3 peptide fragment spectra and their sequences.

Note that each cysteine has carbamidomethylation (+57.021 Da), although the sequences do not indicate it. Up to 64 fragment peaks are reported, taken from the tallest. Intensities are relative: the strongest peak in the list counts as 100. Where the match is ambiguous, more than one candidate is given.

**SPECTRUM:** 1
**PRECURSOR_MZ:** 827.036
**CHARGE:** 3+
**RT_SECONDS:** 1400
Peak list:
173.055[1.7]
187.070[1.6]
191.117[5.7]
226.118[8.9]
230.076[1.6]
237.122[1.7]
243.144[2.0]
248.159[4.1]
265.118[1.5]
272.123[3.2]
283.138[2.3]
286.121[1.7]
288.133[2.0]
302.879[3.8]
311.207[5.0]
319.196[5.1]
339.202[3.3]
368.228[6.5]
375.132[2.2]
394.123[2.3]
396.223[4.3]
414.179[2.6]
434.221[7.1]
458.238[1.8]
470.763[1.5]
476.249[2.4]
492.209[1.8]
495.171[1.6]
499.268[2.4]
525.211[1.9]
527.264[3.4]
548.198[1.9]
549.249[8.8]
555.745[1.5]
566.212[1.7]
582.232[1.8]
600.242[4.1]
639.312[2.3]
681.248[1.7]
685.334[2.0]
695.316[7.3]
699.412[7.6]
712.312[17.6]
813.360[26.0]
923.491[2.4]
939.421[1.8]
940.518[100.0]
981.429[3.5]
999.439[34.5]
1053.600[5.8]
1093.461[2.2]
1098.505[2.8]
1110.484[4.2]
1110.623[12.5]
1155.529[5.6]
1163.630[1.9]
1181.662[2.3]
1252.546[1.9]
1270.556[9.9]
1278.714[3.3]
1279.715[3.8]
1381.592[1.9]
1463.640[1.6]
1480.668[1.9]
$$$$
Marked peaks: 248.16 = y2 +TK, 319.20 = y3 +A, 434.22 = y4 +D, 549.25 = y5 +D, 712.31 = y6 +Y, 813.36 = y7 +T, 999.44 = y8 +W, 1098.51 = y9 +V, 1155.53 = y10 +G, 1270.56 = y11 +D, 476.25 = b4, 639.31 = b5 +Y, 939.42 = b8 +AND, 1110.48 = b10 +NG, 555.75 = b10²⁺, 1381.59 = b13 +VDG, 1480.67 = b14 +V, 981.43 = y8-H2O, 1252.55 = y11-H2O, 458.24 = b4-H2O, 1093.46 = b10-NH3, 1463.64 = b14-NH3, 191.12 = a2, 173.06 = internal DG, 187.07 = internal DA, 230.08 = internal ND, 237.12 = internal TY-CO, 265.12 = internal TY, 272.12 = internal GVD, 288.13 = internal WT, 394.12 = internal YDD, 495.17 = internal TYDD
Top candidate: AFKQ[Deamidated]YANDNGVDGVWTYDDATK
Conf.: 95%
Could also be: n/a
Molecular formula: C110H155N27O39 | Share of listed intensity explained: 45% | Source protein: Immunoglobulin G-binding protein G (spg, P06654) | Location: 325-346 | Order not shown by the fragments: A1-Q4, A6-D8, N9-G10, T21-K22

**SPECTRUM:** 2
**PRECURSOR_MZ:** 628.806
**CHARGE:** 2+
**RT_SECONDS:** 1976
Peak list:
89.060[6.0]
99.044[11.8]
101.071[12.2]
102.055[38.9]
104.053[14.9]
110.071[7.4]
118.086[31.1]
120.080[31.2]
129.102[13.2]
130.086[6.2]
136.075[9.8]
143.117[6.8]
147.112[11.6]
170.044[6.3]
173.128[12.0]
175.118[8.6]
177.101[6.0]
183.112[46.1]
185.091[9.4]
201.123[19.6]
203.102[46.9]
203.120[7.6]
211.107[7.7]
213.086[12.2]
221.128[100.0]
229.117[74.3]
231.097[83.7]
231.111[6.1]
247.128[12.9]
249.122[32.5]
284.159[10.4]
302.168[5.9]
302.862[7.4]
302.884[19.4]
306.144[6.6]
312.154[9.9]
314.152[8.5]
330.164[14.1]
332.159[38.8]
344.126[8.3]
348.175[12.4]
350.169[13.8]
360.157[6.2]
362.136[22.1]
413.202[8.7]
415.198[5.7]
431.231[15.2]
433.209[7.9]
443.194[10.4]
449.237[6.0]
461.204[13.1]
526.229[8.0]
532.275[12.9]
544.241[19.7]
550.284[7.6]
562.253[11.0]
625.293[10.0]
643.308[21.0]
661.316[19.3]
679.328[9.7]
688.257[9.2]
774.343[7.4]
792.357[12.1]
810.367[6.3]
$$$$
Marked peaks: 118.09 = y1 +V, 247.13 = y2 +E, 348.18 = y3 +T, 249.12 = b2 +TF, 350.17 = b3 +T, 449.24 = b4 +V, 550.28 = b5 +T, 679.33 = b6 +E, 810.37 = b7 +M, 229.12 = y2-H2O, 330.16 = y3-H2O, 231.11 = b2-H2O, 332.16 = b3-H2O, 431.23 = b4-H2O, 532.28 = b5-H2O, 661.32 = b6-H2O, 792.36 = b7-H2O, 221.13 = a2, 173.13 = internal TV-CO, 183.11 = internal TV-H2O, 201.12 = internal TV, 203.10 = internal TE-CO, 213.09 = internal TE-H2O, 231.10 = internal TE, 284.16 = internal TVT-H2O, 302.17 = internal TVT, 344.13 = internal TEM-H2O, 360.16 = internal EMV, 362.14 = internal TEM, 461.20 = internal VTEM, 102.06 = E immonium, 104.05 = M immonium, 120.08 = F immonium
Top candidate: TFTVTEMVTEV
Conf.: 99%
Could also be: n/a
Molecular formula: C55H89N11O20S | Share of listed intensity explained: 73% | Source protein: Immunoglobulin G-binding protein G (spg, P06654) | Location: 347-357 | Order not shown by the fragments: T1-F2

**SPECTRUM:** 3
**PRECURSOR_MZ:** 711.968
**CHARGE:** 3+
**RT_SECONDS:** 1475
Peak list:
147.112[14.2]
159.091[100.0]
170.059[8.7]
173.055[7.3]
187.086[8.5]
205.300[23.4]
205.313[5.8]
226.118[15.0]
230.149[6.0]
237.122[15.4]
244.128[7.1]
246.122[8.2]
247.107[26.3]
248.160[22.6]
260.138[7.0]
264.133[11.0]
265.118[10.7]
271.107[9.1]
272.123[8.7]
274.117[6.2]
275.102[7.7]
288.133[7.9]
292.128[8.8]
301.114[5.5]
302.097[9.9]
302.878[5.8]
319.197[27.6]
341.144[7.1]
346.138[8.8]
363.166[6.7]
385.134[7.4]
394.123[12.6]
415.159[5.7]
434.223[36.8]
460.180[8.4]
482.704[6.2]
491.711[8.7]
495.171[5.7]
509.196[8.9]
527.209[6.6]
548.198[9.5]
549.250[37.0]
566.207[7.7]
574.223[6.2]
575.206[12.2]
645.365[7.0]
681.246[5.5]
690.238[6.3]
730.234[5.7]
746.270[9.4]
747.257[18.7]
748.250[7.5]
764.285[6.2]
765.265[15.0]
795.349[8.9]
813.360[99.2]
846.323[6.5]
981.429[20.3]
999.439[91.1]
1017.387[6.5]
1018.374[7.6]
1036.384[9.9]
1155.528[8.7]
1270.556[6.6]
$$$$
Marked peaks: 147.11 = y1 +K, 248.16 = y2 +T, 319.20 = y3 +A, 434.22 = y4 +D, 549.25 = y5 +D, 813.36 = y7 +TY, 999.44 = y8 +W, 1155.53 = y10 +GV, 1270.56 = y11 +D, 292.13 = b2 +QY, 363.17 = b3 +A, 764.29 = b7, 230.15 = y2-H2O, 795.35 = y7-H2O, 981.43 = y8-H2O, 491.71 = y8-NH3²⁺, 274.12 = b2-H2O, 275.10 = b2-NH3, 346.14 = b3-NH3, 460.18 = b4-NH3, 574.22 = b5-H2O, 575.21 = b5-NH3, 690.24 = b6-NH3, 746.27 = b7-H2O, 747.26 = b7-NH3, 846.32 = b8-NH3, 1017.39 = b10-H2O, 1018.37 = b10-NH3, 264.13 = a2, 173.06 = internal N[Deamidated]G, 237.12 = internal TY-CO, 247.11 = internal TY-H2O, 260.14 = internal WT-CO, 265.12 = internal TY, 272.12 = internal N[Deamidated]GV, 288.13 = internal WT, 301.11 = internal AND, 302.10 = internal DDA, 394.12 = internal YDD, 495.17 = internal TYDD, 159.09 = W immonium
Top candidate: QYANDN[Deamidated]GVDGVWTYDDATK at M+1
Conf.: 85%
Could also be: n/a
Molecular formula: C92H129N23O36 | Share of listed intensity explained: 79% | Source protein: Immunoglobulin G-binding protein G (spg, P06654) | Location: 328-346 | Order not shown by the fragments: Q1-Y2, N4-G7, G10-V11, T13-Y14

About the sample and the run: Source species: Mus musculus. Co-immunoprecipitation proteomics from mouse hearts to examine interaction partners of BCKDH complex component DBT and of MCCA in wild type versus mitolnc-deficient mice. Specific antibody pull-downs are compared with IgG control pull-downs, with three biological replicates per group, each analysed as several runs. Conditions of this sample: treatment: anti-DBT antibody pull-down. enzyme=trypsin. Fragmentation was carried out by HCD, with Q Exactive as the instrument.